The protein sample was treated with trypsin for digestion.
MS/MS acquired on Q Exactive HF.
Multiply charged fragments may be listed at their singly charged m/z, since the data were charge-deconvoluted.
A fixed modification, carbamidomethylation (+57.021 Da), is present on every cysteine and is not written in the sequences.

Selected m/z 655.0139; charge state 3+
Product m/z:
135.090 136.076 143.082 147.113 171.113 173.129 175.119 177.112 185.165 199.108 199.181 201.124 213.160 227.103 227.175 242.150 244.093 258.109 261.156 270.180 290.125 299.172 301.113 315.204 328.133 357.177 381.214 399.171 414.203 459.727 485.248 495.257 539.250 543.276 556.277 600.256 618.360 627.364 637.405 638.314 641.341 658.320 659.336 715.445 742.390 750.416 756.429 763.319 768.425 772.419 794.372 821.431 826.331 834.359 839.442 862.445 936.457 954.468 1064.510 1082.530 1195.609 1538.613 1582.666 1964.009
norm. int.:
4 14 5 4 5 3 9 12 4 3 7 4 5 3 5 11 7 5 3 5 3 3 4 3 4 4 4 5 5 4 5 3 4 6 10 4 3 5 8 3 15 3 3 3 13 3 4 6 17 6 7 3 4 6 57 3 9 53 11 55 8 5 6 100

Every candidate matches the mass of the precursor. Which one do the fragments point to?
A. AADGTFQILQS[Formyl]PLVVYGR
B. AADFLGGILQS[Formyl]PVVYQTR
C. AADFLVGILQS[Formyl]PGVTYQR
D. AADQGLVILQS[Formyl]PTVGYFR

Answer: D (AADQGLVILQS[Formyl]PTVGYFR).

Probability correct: 0.90
Fragment ions: y7+ = 839.442, y9+ = 1082.530, y8+ = 954.468, b8+ = 768.425, y5+ = 641.341, imm. Y = 136.076, y6+ = 742.390, y9-H2O+ = 1064.510, LQ internal = 242.150, b6+ = 556.277, y1+ = 175.119, y8-H2O+ = 936.457, y10+ = 1195.609, DQ internal = 244.093, IL-CO internal = 199.181, GLV internal = 270.180, IL internal = 227.175, y3+ = 485.248, b2+ = 143.082, b3+ = 258.109, LV internal = 213.160, GL internal = 171.113, LV-CO internal = 185.165, LQS[Formyl] internal = 357.177, TV internal = 201.124, DQG internal = 301.113, b6-NH3+ = 539.250, PT internal = 199.108, TV-CO internal = 173.129, b7-NH3+ = 638.314, QGL internal = 299.172, b8-H2O+ = 750.416, y7-H2O+ = 821.431